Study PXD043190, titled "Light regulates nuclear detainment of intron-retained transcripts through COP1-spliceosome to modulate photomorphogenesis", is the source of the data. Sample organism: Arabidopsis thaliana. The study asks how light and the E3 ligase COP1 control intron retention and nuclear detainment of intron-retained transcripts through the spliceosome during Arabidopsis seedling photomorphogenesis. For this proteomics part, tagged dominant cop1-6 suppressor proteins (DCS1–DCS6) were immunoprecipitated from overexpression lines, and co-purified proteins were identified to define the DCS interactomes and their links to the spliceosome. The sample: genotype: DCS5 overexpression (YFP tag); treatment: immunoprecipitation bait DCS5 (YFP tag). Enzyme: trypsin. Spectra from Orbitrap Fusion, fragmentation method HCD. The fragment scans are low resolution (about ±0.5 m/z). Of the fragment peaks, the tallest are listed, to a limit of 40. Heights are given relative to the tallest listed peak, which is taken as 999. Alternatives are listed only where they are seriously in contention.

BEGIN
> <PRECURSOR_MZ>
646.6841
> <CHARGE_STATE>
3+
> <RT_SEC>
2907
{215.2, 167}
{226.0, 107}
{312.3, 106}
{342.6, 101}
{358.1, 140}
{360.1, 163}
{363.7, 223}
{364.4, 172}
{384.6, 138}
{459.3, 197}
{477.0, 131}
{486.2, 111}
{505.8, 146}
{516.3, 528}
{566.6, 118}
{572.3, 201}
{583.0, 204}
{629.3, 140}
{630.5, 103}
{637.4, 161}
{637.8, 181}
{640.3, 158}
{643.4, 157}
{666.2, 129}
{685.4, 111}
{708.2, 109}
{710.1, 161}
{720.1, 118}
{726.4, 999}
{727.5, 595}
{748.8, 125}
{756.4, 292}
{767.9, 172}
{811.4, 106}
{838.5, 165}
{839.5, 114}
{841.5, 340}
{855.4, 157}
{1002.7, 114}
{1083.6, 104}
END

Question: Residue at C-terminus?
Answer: Arginine (R)

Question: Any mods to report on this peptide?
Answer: The answer is no.

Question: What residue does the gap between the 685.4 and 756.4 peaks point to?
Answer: Subtraction gives 71.0, which matches the residue mass of alanine (A) (71.0).

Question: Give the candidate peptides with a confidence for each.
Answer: SNKEIIAVNQDPLGVQGR
ID confidence: 0.99

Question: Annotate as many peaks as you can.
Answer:
360.1  y3
363.7  y7++
459.3  y4 or b4
516.3  y5
572.3  b5
583.0  y11-H2O++
629.3  y6
685.4  b6
726.4  y7
727.5  y7 13C
756.4  b7
838.5  b8-NH3
839.5  b8-NH3 13C
841.5  y8
855.4  b8
1083.6  y10